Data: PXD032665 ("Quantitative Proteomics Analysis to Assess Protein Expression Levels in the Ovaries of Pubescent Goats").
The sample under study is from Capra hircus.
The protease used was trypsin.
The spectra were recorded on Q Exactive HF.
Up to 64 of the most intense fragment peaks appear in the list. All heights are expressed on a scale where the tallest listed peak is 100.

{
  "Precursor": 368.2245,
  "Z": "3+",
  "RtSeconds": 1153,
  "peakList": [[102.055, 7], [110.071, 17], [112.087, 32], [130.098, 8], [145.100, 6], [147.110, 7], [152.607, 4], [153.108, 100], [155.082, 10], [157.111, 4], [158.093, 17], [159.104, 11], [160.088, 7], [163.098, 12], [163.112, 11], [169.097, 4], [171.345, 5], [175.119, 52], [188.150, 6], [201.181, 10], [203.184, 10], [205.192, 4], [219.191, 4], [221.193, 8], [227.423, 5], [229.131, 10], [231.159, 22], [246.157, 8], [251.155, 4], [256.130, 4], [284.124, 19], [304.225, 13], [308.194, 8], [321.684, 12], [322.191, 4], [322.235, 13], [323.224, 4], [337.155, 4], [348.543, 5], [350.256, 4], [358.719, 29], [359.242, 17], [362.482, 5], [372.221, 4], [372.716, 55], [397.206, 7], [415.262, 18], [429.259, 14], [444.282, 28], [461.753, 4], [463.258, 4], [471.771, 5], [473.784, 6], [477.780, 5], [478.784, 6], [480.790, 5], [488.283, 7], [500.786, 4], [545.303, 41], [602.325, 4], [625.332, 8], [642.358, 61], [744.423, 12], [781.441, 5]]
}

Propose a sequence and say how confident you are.
[iTRAQ8plex]-RPGELAR - near certain

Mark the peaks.
175.119  y1 +R
246.157  y2 +A
359.242  y3 +L
488.283  y4 +E
545.303  y5 +G
642.358  y6 +P
321.684  y6^2
231.159  b1^2 +[iTRAQ8plex]-R
308.194  b3^2 +PG
744.423  b4 +E
372.716  b4^2
429.259  b5^2 +L
158.093  y1-NH3
229.131  y2-NH3
625.332  y6-NH3
155.082  internal-PG
284.124  internal-PGE
397.206  internal-PGEL
102.055  imm(E)
112.087  imm(R-NH3)

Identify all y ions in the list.
y1, y2, y3, y4, y5 and y6.

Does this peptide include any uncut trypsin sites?
Zero missed sites.

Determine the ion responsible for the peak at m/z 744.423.
The m/z 744.423 peak is b4, meaning the first 4 residues (RPGE), charge 1+.

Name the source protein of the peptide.
DAB2 interacting protein (DAB2IP, A0A452DTS5), residues 894 to 900.